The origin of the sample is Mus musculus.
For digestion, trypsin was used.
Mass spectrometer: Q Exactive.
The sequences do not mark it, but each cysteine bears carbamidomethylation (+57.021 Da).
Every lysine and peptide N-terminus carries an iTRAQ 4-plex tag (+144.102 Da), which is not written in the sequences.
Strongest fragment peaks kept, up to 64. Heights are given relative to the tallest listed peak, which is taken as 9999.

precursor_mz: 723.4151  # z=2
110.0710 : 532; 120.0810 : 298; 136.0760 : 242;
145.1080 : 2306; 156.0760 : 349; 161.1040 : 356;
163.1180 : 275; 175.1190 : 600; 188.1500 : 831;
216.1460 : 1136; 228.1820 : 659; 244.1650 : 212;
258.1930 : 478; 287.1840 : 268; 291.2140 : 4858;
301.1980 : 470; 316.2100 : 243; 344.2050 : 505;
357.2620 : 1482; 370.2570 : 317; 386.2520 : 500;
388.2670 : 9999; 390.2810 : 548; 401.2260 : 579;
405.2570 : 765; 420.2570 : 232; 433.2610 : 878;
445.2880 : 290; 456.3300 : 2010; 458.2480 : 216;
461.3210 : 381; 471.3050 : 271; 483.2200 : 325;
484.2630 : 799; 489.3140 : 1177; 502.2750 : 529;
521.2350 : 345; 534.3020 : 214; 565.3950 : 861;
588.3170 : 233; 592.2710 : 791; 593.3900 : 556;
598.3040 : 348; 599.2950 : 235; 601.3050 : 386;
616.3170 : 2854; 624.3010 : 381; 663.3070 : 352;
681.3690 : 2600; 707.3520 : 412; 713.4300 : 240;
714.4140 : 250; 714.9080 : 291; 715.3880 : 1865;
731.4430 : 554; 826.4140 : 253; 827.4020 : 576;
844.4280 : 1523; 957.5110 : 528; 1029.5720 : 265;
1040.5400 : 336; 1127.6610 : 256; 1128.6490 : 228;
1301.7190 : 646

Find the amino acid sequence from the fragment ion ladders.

The precursor, m/z 723.4151 with charge state 2+, has neutral mass 1444.816 Da.

y ladder as read from the C-terminus, with water plus a proton (19.018) as the base:
y1 291.2140: +272.1962 = K(+144.10)
y2 388.2670: +97.0530 = P
y3 489.3140: +101.0470 = T
y5 731.4430: +242.1290 = a gap consistent with E + L/I
Gap from the last y ion to MH+: 714.38 = a gap of unknown composition

b ions in order from the N-terminus, measured from a proton (1.007):
b1 216.1460: +215.1387 = A with the terminal +144.10
b2 344.2050: +128.0590 = Q
b3 401.2260: +57.0210 = G
b4 502.2750: +101.0490 = T
b5 616.3170: +114.0420 = N
b6 715.3880: +99.0710 = V
b7 844.4280: +129.0400 = E
b8 957.5110: +113.0830 = L/I
Difference between MH+ less water and the last b ion: 470.30 = a gap of unknown composition

The match is the peptide AQGTNVELTPK. Its calculated mass is 1444.813 Da. The mass differences alone cannot distinguish L from I.

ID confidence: 99%
Annotated peaks: 291.21 is y1, 388.27 is y2, 489.31 is y3, 731.44 is y5, 216.15 is b1, 344.21 is b2, 401.23 is b3, 502.28 is b4, 616.32 is b5, 715.39 is b6, 844.43 is b7, 957.51 is b8, 370.26 is y2-H2O, 471.31 is y3-H2O, 713.43 is y5-H2O, 484.26 is b4-H2O, 598.30 is b5-H2O, 599.30 is b5-NH3, 826.41 is b7-H2O, 827.40 is b7-NH3, 1040.54 is b9-H2O, 188.15 is a1, 316.21 is a2, 714.41 is precursor-H2O++, 145.11 is cleaved tag